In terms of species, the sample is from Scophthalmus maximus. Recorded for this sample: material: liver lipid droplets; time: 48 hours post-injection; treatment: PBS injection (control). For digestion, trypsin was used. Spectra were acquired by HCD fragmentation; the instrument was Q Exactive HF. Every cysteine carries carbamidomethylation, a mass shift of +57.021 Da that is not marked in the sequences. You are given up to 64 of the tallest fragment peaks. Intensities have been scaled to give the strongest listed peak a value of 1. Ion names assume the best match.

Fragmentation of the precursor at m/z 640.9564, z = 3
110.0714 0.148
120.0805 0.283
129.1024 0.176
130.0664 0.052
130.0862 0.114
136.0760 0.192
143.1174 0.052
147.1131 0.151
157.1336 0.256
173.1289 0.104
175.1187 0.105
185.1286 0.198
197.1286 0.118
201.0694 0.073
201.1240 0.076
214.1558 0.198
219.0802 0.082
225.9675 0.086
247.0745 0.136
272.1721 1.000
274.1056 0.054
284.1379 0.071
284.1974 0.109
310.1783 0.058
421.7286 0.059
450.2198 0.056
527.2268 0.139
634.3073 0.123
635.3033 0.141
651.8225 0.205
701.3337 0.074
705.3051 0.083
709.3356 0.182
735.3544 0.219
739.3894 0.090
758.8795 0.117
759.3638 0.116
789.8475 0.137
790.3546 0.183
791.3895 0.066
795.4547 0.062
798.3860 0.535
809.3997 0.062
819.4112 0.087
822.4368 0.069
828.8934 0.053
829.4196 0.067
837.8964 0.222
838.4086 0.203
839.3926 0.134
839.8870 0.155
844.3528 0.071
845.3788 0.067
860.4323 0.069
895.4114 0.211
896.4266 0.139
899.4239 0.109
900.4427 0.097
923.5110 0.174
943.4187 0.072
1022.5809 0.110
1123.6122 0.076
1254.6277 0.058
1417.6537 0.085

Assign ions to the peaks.
imm. F 120.0805, y1-H2O 129.1024, y1-NH3 130.0862, imm. Y 136.0760, y1 147.1131, a2 219.0802, b2 247.0745, internal DGT 274.1056, y2 310.1783, internal PWDQ 527.2268, y9(2+) 651.8225, y10(2+) 709.3356, y11(2+) 758.8795, y12(2+) 809.3997, y13-H2O(2+) 828.8934, y13(2+) 837.8964, y14(2+) 895.4114, y10 1417.6537

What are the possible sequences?
MDGTVN(deam)FYRPWDQYK
Chance of being right: 0.98
Next best: -

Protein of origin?
Fibrinogen C-terminal domain-containing protein (LOC118320014, A0A8D3DQC0), residues 70 to 84 (other genes whose proteins hold it: 4).